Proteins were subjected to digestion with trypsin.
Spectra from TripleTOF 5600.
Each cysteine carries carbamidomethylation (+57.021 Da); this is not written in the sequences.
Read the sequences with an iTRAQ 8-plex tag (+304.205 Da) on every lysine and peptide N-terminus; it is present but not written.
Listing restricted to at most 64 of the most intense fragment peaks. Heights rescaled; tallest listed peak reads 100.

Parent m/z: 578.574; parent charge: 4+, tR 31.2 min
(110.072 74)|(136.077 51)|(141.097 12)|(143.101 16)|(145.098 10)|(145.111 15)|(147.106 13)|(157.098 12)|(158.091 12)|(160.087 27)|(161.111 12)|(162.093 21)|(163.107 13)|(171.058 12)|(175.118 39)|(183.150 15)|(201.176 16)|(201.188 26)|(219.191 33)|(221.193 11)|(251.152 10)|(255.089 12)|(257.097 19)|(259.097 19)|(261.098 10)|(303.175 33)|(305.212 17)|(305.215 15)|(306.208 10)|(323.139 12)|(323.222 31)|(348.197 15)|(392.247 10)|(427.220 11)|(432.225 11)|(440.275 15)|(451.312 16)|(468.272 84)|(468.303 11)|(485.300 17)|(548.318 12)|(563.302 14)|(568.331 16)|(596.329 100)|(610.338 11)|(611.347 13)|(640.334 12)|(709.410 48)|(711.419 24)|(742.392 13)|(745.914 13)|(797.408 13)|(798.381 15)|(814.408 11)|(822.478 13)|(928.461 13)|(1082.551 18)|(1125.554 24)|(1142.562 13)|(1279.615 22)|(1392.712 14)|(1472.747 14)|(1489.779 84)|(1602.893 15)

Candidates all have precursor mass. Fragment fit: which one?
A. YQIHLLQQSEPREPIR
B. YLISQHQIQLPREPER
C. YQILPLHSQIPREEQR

The answer is C.

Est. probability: 99%
Peaks accounted for:
| m/z | ion |
|---|---|
| 110.07 | Imm-H |
| 136.08 | Imm-Y |
| 158.09 | y1-17 |
| 175.12 | y1 |
| 303.18 | y2 |
| 305.21 | cleaved tag |
| 427.22 | y10(3+) |
| 432.23 | y3 |
| 440.28 | a1 |
| 468.27 | b1 |
| 568.33 | a2 |
| 596.33 | b2 |
| 640.33 | y10(2+) |
| 709.41 | b3 |
| 814.41 | y6 |
| 1125.55 | y9-17 |
| 1142.56 | y9 |
| 1392.71 | y11 |
| 1472.75 | y12-17 |
| 1489.78 | y12 |
| 1602.89 | y13 |